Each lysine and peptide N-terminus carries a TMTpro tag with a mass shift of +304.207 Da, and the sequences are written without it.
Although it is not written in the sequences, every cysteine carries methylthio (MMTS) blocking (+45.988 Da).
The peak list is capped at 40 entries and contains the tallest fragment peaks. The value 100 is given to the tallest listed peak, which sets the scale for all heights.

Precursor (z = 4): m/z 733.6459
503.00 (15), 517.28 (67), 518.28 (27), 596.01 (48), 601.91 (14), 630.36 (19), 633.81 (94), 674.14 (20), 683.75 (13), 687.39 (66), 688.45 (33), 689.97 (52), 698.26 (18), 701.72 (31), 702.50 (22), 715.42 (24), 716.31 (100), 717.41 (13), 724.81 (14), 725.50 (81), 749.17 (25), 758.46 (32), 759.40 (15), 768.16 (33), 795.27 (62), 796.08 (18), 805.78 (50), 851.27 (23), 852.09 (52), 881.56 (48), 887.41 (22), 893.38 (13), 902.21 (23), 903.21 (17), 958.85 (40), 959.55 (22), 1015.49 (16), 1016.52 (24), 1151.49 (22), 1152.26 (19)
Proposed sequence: RVEESVVN(+0.98)QGWITLQEAGINLDR (40%) / R(+0.98)VEESVVNQGWITLQEAGINLDR (30%) / RVEESVVNQ(+0.98)GWITLQEAGINLDR (10%) / RVEESVVNQGWITLQEAGINLDR at M+1 (5%)
Measured neutral mass: 2930.554 Da
Ion assignments, assuming the first:
ion	m/z
y4	517.28
y6	687.39
b11^2	795.27
b12^2	852.09
b14^2	958.85
y6 isotope	688.45
y7	758.46
y4 isotope	518.28
b18^2	1151.49
y8	887.41
b9^2	674.14
y5	630.36
y9	1015.49
y7 isotope	759.40
b6^2	503.00

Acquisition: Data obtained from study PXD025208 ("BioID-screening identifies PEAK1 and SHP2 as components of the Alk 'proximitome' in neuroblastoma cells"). Sample organism: Homo sapiens. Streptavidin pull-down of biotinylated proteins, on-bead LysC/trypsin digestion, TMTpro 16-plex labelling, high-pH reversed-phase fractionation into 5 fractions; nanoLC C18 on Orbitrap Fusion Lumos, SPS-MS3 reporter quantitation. Sample details: strain: neuroblastoma cell line expressing inducible ALK-BirA*; material: cells; extract: streptavidin pull-down of biotinylated proteins. The peptides result from digestion with trypsin. Setup: Orbitrap Fusion Lumos, CID. Fragment masses are of low resolution, good to about 0.5 m/z.